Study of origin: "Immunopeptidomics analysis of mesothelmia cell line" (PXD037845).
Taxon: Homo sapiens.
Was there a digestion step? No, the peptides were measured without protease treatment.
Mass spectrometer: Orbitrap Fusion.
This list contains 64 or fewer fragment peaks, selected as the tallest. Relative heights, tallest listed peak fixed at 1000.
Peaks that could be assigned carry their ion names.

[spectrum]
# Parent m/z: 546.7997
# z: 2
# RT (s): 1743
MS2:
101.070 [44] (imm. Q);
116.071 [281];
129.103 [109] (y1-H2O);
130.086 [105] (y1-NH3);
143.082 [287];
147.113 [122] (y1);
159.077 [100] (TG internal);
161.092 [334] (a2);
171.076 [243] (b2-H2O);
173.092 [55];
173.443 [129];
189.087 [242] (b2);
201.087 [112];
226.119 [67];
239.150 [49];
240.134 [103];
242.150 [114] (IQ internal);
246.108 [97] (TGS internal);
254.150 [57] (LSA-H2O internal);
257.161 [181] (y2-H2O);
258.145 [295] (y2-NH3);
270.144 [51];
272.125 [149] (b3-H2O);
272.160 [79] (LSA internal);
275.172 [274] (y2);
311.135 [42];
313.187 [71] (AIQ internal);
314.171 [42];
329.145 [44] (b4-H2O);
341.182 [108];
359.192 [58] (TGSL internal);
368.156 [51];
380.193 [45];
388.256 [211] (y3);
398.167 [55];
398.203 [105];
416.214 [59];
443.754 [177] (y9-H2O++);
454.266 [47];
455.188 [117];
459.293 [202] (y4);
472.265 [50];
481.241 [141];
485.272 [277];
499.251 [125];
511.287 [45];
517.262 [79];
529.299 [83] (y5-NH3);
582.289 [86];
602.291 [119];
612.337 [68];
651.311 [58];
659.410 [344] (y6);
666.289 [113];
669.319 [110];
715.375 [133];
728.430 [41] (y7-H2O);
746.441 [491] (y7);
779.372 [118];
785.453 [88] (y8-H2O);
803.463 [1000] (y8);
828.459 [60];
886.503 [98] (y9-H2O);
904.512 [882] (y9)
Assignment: STTGSLSAIQK
Estimated probability: 99%
Runners-up: none
Elemental formula: C45H81N13O18
Mass error: +2.4 ppm
Neutral mass: 1091.585 Da
Order not fixed by the main ion series: S1-T2, L6-S7